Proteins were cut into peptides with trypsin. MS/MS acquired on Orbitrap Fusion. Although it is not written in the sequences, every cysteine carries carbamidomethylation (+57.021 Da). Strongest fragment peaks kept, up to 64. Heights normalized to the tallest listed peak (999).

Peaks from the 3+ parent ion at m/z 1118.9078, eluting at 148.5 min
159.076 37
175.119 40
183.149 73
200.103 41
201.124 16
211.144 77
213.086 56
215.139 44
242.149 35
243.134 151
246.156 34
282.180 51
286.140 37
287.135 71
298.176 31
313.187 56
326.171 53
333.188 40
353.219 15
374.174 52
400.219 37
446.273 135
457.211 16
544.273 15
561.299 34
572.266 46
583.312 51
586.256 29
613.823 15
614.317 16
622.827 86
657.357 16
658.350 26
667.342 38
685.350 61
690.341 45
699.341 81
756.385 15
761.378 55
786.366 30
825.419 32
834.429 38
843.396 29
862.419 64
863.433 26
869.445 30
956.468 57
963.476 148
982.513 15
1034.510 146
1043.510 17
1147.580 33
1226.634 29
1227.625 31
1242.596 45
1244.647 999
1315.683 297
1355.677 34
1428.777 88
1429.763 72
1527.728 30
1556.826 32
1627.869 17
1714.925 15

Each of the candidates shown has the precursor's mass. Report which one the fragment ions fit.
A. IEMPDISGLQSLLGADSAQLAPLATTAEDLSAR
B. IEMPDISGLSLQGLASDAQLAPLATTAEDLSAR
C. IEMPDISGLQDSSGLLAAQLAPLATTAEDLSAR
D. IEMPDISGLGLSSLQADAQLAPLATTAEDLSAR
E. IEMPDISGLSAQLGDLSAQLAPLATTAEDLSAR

Option E. Counting the matched b and y ions gives 26 for A, 26 for B, 25 for C, 25 for D and 30 for E.

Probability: 99%
Interpreted peaks: 175.119 = y1, 246.156 = y2, 333.188 = y3, 446.273 = y4, 561.299 = y5, 690.341 = y6, 761.378 = y7, 862.419 = y8, 963.476 = y9, 1034.510 = y10, 1147.580 = y11, 1244.647 = y12, 622.827 = y12 2+, 1315.683 = y13, 658.350 = y13 2+, 1428.777 = y14, 1556.826 = y15, 1627.869 = y16, 1714.925 = y17, 243.134 = b2, 374.174 = b3, 586.256 = b5, 699.341 = b6, 786.366 = b7, 843.396 = b8, 956.468 = b9, 1043.510 = b10, 1242.596 = b12, 1355.677 = b13, 1527.728 = b15, 544.273 = y5-NH3, 1226.634 = y12-H2O, 1227.625 = y12-NH3, 613.823 = y12-H2O 2+, 614.317 = y12-NH3 2+, 215.139 = a2, 159.076 = internal SA, 183.149 = internal PL-CO, 200.103 = internal AQ, 201.124 = internal IS, 211.144 = internal PL, 213.086 = internal PD, 242.149 = internal QL, 282.180 = internal LAP, 286.140 = internal LGD, 287.135 = internal SAQ, 313.187 = internal AQL, 326.171 = internal PDI, 353.219 = internal APLA, 400.219 = internal LSAQ, 457.211 = internal MPDI, 583.312 = internal PDISGL